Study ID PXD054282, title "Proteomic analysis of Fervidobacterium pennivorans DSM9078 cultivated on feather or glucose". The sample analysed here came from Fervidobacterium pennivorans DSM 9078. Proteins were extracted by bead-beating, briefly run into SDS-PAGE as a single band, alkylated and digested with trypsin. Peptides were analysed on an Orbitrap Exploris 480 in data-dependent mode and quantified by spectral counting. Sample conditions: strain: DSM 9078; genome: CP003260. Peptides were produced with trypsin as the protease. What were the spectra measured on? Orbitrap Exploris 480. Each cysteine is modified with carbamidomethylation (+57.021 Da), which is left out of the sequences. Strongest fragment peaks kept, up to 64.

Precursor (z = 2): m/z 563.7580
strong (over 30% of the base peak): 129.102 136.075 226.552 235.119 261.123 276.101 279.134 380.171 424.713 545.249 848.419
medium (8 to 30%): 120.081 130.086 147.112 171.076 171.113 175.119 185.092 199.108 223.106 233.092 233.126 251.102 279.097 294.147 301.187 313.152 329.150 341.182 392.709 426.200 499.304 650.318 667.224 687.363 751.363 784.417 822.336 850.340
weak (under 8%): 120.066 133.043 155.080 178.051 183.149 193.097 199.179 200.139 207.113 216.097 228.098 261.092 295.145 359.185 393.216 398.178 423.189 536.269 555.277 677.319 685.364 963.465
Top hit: YDPTNIEM(ox)K (high, 99%)
Monoisotopic mass: 1125.5012 Da | Backbone bonds with an ion: 7 of 8 | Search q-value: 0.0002 | From protein: Valine--tRNA ligase (valS, H9UBI1) | Position in protein: 7-15 | Neutral mass: 1125.501 Da
Annotation: 129.102 is y1-H2O; 130.086 is y1-NH3; 136.075 is immonium Y; 147.112 is y1; 251.102 is a2; 279.097 is b2; 294.147 is y2; 313.152 is internal PTN; 423.189 is y3; 424.713 is y7++; 536.269 is y4; 555.277 is internal PTNIE; 650.318 is y5; 687.363 is y6-CH4SO; 751.363 is y6; 784.417 is y7-CH4SO; 848.419 is y7